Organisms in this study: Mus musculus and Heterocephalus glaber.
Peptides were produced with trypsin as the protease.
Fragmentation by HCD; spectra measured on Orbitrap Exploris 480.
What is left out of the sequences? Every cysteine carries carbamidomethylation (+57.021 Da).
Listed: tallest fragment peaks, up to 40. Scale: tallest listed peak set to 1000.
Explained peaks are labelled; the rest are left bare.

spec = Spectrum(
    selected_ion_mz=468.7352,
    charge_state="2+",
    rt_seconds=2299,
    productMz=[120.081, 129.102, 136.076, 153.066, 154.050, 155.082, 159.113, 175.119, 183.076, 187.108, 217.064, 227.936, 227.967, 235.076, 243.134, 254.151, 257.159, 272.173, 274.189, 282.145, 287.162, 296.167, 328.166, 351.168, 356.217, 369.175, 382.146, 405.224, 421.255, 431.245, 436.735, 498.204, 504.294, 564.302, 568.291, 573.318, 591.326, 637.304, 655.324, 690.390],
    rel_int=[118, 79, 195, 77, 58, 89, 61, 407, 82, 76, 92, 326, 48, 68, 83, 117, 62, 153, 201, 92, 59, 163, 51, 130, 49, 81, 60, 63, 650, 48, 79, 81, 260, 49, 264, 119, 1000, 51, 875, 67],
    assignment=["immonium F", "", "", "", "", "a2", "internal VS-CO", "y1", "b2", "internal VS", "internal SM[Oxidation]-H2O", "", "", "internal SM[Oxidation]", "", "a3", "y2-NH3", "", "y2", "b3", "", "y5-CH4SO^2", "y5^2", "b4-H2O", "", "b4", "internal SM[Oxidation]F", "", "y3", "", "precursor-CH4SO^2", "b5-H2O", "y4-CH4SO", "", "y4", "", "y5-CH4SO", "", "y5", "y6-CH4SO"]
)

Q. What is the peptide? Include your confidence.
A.
* [Gln->pyro-Glu]-QAVSM[Oxidation]FVR: near certain

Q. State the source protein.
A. Alpha-aminoadipic semialdehyde dehydrogenase (Aldh7a1, Q9DBF1, Mus musculus), residues 376 to 383.

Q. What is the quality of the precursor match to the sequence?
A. theoretical_mz=468.7340; error=+2.5 ppm.

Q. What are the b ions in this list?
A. b2, b3 and b4.